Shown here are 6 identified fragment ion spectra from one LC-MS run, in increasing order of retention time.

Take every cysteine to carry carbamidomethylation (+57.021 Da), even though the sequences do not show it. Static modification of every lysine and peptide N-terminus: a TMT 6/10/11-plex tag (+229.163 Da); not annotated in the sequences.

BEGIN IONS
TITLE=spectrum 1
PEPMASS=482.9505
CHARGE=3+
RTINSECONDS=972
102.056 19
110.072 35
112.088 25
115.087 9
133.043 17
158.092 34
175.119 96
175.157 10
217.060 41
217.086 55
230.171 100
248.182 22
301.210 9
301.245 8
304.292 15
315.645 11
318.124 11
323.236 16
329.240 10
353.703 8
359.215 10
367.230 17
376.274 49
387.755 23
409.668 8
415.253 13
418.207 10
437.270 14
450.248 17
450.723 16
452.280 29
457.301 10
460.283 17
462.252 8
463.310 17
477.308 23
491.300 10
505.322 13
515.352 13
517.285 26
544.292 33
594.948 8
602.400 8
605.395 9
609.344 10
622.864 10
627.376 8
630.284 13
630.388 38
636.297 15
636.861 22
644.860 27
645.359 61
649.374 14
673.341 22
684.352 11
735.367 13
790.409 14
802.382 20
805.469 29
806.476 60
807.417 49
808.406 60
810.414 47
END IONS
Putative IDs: {"ANEEELKR": "98%"}
Mods: only the fixed ones | Theoretical neutral mass: 1445.8244 Da | Precursor error: +3.6 ppm
Marked peaks:
immonium E 102.056
immonium R-NH3 112.088
y1-NH3 158.092
y1 175.119
intact tag 230.171
b1 301.210
y3++ 323.236
y4++ 387.755
b2 415.253
y5++ 452.280
y2-NH3 515.352
b3 544.292
b7++ 636.861
b4 673.341
b5 802.382

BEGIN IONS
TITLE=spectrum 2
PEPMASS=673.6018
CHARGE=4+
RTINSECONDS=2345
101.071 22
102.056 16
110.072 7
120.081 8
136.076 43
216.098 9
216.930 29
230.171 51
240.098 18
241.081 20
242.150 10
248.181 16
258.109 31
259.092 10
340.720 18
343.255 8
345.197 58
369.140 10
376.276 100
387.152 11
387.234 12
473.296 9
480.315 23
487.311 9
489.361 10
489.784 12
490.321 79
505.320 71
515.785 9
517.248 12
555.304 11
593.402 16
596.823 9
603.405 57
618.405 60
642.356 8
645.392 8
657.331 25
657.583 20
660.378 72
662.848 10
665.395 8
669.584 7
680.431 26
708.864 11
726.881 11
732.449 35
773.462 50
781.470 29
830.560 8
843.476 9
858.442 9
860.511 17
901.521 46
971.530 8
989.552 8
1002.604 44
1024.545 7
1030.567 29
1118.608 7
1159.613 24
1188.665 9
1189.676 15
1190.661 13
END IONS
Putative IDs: {"LHISPSNMTNQNTNEYLEK": "99%"}
Mods: only the fixed ones | Theoretical neutral mass: 2690.3740 Da | Precursor error: +1.5 ppm
Marked peaks:
immonium Q 101.071
immonium E 102.056
immonium H 110.072
immonium Y 136.076
intact tag 230.171
b4++ 340.720
b1 343.255
y1 376.276
b2 480.315
y2-H2O 487.311
b7++ 489.784
y2 505.320
b8++ 555.304
b3 593.402
b9-H2O++ 596.823
y3 618.405
b10++ 662.848
b4 680.431
b11++ 726.881
y4 781.470
Probably co-isolated: LSTELQEEQELNK (3+, m/z 673.71): y2 490.321, y3 603.405, b4 660.378, y4 732.449, b5 773.462, y5 860.511, b6 901.521, y6 989.552, b7 1030.567, b8 1159.613

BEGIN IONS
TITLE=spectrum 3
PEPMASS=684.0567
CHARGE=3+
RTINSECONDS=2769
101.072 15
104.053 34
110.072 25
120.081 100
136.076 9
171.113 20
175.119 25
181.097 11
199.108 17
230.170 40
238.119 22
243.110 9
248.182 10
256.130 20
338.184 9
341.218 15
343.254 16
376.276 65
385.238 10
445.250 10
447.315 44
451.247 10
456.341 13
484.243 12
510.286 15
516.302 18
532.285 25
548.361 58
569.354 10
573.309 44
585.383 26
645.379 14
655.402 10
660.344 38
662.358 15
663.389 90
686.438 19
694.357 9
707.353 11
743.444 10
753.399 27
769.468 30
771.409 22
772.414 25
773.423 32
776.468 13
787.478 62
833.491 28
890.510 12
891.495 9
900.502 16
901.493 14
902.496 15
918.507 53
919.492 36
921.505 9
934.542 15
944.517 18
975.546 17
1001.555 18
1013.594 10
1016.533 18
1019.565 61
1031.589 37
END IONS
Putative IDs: {"ILETTMTPTGIDTAK": "99%"}
Mods: only the fixed ones | Theoretical neutral mass: 2049.1433 Da | Precursor error: +2.4 ppm
Marked peaks:
immonium M 104.053
int. GI 171.113
int. TP-H2O 181.097
int. TP 199.108
intact tag 230.170
int. PTG-H2O 238.119
int. PTG 256.130
b1 343.254
y1 376.276
y2 447.315
b2 456.341
int. PTGID 484.243
y8++ 516.302
y3 548.361
b3 585.383
y4-H2O 645.379
y4 663.389
b4 686.438
b5-H2O 769.468
y5 776.468
b5 787.478
y6 833.491
b6-H2O 900.502
b6 918.507
y7 934.542
b7-H2O 1001.555
y8-H2O 1013.594
b7 1019.565
y8 1031.589

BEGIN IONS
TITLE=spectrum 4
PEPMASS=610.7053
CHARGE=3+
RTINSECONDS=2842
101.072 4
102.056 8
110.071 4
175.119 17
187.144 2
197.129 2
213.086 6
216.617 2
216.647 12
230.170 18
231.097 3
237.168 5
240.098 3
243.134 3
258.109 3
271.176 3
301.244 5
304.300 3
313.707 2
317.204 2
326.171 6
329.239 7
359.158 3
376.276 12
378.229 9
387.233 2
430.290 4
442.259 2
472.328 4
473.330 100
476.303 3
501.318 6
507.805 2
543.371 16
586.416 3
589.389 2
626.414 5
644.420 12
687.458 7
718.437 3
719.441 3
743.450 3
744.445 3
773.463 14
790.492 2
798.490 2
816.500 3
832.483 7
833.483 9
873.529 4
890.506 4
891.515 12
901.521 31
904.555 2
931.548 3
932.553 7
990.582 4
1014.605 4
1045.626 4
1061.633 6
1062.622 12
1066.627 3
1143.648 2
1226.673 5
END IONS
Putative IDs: {"SILTEQLETIPK": "99%"}
Mods: only the fixed ones | Theoretical neutral mass: 1829.0916 Da | Precursor error: +1.4 ppm
Marked peaks:
immonium Q 101.072
immonium E 102.056
int. TE-H2O 213.086
intact tag 230.170
int. TE 231.097
y2++ 237.168
int. EQ-H2O 240.098
int. LE 243.134
int. EQ 258.109
b1 317.204
int. TEQ 359.158
y1 376.276
b2 430.290
y2 473.330
b3 543.371
y3 586.416
b4-H2O 626.414
b4 644.420
y4 687.458
b5 773.463
y5-H2O 798.490
y5 816.500
a6 873.529
b6 901.521
b7 1014.605
b8 1143.648
b9-H2O 1226.673
Probably co-isolated: VFLENVIR (2+, m/z 609.88): y1 175.119, y4 501.318, b3 589.389, b4 718.437, b5 832.483, y7 890.506, b6 931.548

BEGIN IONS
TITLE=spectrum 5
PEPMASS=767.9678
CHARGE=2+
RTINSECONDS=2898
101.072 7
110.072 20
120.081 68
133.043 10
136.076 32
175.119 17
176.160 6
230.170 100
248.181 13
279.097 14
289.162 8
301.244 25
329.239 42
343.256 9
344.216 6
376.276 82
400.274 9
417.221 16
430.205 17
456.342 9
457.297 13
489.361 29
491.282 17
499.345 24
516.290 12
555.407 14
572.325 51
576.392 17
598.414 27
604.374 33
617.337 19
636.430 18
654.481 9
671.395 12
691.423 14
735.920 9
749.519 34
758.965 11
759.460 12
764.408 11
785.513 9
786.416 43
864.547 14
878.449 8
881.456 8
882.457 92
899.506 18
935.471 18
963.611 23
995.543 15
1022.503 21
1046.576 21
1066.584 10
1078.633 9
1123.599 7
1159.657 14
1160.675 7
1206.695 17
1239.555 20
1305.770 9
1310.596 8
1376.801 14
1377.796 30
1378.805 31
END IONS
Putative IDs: {"VQDVDLFIK": "99%"}
Mods: only the fixed ones | Theoretical neutral mass: 1533.9172 Da | Precursor error: +2.5 ppm
Marked peaks:
immonium Q 101.072
immonium F 120.081
intact tag 230.170
a1 301.244
b1 329.239
y1 376.276
b2 457.297
y2 489.361
b3 572.325
y3 636.430
b4 671.395
y4 749.519
parent-H2O++ 758.965
parent-NH3++ 759.460
b5 786.416
y5 864.547
b6 899.506
y6 963.611
b7 1046.576
y7 1078.633
b8 1159.657
y8 1206.695

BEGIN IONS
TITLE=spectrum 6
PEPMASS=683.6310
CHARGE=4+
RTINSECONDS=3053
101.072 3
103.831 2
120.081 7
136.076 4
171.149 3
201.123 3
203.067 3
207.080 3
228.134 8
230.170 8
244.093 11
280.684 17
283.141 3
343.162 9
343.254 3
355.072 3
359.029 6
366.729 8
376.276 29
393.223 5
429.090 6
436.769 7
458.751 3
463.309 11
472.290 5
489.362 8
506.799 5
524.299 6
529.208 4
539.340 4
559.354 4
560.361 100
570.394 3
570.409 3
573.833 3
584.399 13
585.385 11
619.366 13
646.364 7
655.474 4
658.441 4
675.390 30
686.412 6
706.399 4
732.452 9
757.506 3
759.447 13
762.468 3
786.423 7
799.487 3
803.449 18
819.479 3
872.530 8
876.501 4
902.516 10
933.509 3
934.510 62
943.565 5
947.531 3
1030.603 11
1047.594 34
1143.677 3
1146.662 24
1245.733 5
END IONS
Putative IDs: {"ESSLILAVTPANMDLANSDALK": "90%"}
Mods: only the fixed ones | Theoretical neutral mass: 2730.4879 Da | Precursor error: +2.5 ppm
Marked peaks:
intact tag 230.170
y1 376.276
y2 489.362
b4 646.364
b5 759.447
y5 762.468
b6 872.530
y6 876.501
b7 943.565
y7 947.531
b9 1143.677
Probably co-isolated: LFEISDIVVQDPSK (3+, m/z 683.40): y2 463.309, y3 560.361, b3 619.366, y4 675.390, b4 732.452, y5 803.449, b5 819.479, y6 902.516, b6 934.510, b7 1047.594, b8 1146.662, b9 1245.733

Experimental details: This one is from Rattus norvegicus. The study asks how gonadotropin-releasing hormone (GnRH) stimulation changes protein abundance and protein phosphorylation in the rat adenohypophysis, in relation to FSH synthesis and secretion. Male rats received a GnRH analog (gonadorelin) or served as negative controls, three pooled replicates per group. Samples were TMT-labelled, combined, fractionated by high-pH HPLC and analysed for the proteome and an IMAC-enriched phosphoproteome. Adenohypophysis lysed in 8 M urea, reduced, alkylated, trypsin digested, TMT labelled, high-pH reverse-phase fractionated, IMAC phosphopeptide enrichment; EASY-nLC 1200 nanoLC coupled to Q Exactive HF-X, DDA, MaxQuant. Conditions of this sample: material: adenohypophysis; multiplexed conditions: negative control and GnRH (gonadorelin) treated. Enzymatic digestion was performed using trypsin. Fragmentation was done with HCD.